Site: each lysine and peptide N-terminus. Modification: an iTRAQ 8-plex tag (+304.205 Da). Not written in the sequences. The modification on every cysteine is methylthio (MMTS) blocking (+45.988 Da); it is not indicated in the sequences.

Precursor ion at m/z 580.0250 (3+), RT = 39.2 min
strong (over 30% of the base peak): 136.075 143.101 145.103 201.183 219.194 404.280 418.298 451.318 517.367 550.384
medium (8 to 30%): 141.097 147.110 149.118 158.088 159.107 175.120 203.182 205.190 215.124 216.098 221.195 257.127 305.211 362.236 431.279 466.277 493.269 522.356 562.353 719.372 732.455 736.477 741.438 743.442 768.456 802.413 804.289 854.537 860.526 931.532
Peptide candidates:
  VLSQQAASVVK: high
PTMs: only the fixed ones
Molecular formula: C63[13C]14H136N20[15N]2O22
Calculated mass: 1737.0610 Da
Cleavages seen: 7 of 10
Source protein: Adenylosuccinate lyase (ADSL, P30566)
Position in protein: 405-415
Protein's organism: Homo sapiens
Precursor neutral mass: 1737.053 Da
Order not fixed by the main ion series: S3-Q4, S8-V9
Peak annotations: 305.211: tag ion, 404.280: b1, 431.279: y6-NH3(2+), 451.318: y1, 517.367: b2, 550.384: y2, 732.455: b4, 736.477: y4, 860.526: b5

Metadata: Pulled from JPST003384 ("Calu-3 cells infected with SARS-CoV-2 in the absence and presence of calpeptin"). Sample origin: Homo sapiens. Sample conditions: strain: Calu-3; material: cells. Enzyme used for proteolysis: trypsin. Spectra from TripleTOF 5600.